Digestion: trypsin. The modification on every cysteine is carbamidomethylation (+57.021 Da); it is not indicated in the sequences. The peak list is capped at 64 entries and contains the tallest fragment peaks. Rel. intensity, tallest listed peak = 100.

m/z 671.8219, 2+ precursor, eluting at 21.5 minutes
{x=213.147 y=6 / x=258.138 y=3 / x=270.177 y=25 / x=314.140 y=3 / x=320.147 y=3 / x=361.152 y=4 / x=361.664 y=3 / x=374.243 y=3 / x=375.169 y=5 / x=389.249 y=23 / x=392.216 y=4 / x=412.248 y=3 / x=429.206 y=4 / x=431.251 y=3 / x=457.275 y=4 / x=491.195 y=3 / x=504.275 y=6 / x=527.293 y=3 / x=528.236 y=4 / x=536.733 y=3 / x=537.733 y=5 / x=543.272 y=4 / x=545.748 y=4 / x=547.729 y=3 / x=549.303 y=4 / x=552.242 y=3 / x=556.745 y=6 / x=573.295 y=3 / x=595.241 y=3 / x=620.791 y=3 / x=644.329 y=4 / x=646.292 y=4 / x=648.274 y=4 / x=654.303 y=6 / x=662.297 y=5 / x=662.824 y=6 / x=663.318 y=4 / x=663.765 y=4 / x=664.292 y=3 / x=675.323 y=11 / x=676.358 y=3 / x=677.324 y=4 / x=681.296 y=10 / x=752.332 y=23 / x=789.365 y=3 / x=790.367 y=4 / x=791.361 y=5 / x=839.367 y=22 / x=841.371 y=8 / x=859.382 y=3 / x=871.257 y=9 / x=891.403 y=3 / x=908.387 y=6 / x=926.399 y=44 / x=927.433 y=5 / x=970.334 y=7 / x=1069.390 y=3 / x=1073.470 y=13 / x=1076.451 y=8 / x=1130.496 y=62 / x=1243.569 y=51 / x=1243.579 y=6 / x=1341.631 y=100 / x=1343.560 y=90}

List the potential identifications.
VLGFSSADSSSASK (very high, 99%)

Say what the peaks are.
b3 (270.177), y4 (392.216), b5 (504.275), y11-18^2 (528.236), y12-18^2 (556.745), b6-18 (573.295), b7-18 (644.329), precursor-18^2 (662.824), precursor-17^2 (663.318), y7 (681.296), y8 (752.332), y9 (839.367), y10-18 (908.387), y10 (926.399), y11 (1073.470), y12 (1130.496), y13 (1243.579)

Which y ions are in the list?
y4, y7, y8, y9, y10, y11, y12 and y13.

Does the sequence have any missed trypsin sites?
None were missed.

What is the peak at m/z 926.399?
m/z 926.399 is identified as y10, representing the last 10 residues (SSADSSSASK), charge 1+.